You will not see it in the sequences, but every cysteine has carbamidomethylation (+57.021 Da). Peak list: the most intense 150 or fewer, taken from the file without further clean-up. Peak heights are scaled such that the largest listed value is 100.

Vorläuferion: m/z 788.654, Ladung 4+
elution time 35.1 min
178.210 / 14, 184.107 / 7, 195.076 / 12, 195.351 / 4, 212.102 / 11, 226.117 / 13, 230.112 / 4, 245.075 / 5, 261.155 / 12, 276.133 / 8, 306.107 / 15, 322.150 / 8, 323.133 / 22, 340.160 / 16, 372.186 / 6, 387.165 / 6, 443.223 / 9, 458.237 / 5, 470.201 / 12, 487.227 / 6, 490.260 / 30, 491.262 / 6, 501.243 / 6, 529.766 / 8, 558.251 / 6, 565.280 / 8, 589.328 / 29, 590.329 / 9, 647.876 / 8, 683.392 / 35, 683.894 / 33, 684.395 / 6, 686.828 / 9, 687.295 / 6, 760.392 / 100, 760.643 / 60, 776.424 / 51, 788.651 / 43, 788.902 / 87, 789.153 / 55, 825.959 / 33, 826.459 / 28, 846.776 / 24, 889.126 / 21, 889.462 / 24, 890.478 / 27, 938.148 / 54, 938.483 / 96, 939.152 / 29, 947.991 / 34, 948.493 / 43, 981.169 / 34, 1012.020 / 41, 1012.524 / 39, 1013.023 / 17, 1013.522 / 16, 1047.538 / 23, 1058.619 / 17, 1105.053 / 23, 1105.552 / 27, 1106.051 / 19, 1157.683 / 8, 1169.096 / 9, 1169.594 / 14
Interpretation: NPQFQTVKDAGADEVADAHVDKIIVTQNK, secure
Modifications: none; Molecular formula: C136H219N39O47; Matched intensity: 80%; Backbone bonds with an ion: 18 of 28; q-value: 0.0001; Protein match: Extracellular solute-binding protein, family protein 5, putative (MSMEG_0643, A0QQ65); Residues the ladder does not order: N1-P2, Q5-V7, G11-A12, A16-D17, D21-I24, T26-Q27, N28-K29
Peak identities:
261.155 → y2
490.260 → y4
589.328 → y5
1058.619 → y9
1157.683 → y10
647.876 → y11²⁺
683.392 → y12²⁺
776.424 → y14²⁺
825.959 → y15²⁺
890.478 → y16²⁺
947.991 → y17²⁺
1012.020 → y19²⁺
1047.538 → y20²⁺
1105.053 → y21²⁺
1169.096 → y22²⁺
889.126 → y25³⁺
938.148 → y26³⁺
212.102 → b2
340.160 → b3
487.227 → b4
529.766 → b9²⁺
565.280 → b10²⁺
686.828 → b13²⁺
372.186 → y3-NH3
195.076 → b2-NH3
322.150 → b3-H2O
323.133 → b3-NH3
470.201 → b4-NH3
184.107 → a2
788.651 → parent⁴⁺
226.117 → int. PQ
230.112 → int. QT
245.075 → int. DE
276.133 → int. QF
443.223 → int. VTQN
501.243 → int. PQFQ
491.262 → y4+i
590.329 → y5+i
683.894 → y12²⁺+i
684.395 → y12²⁺+2i
788.902 → parent⁴⁺+i
789.153 → parent⁴⁺+2i
826.459 → y15²⁺+i
889.462 → y25³⁺+i
938.483 → y26³⁺+i
948.493 → y17²⁺+i
1012.524 → y19²⁺+i
1013.023 → y19²⁺+2i
1013.522 → y19²⁺+3i
1105.552 → y21²⁺+i
1106.051 → y21²⁺+2i
1169.594 → y22²⁺+i

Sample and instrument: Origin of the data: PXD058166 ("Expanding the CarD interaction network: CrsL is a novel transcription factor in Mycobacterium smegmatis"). Sampled organism(s): Mycolicibacterium smegmatis. Conditions of this sample: material: cells; genotype: ApeB-FLAG; treatment: anhydrotetracycline induction; dose: 10 ng/mL anhydrotetracycline; time: stationary phase (24 h); medium: Middlebrook 7H9 with 0.2% glycerol and 0.05% Tween 80; extract: anti-FLAG immunoprecipitation eluate. The protease here was trypsin. How were the spectra acquired? On Orbitrap Fusion Lumos, using HCD.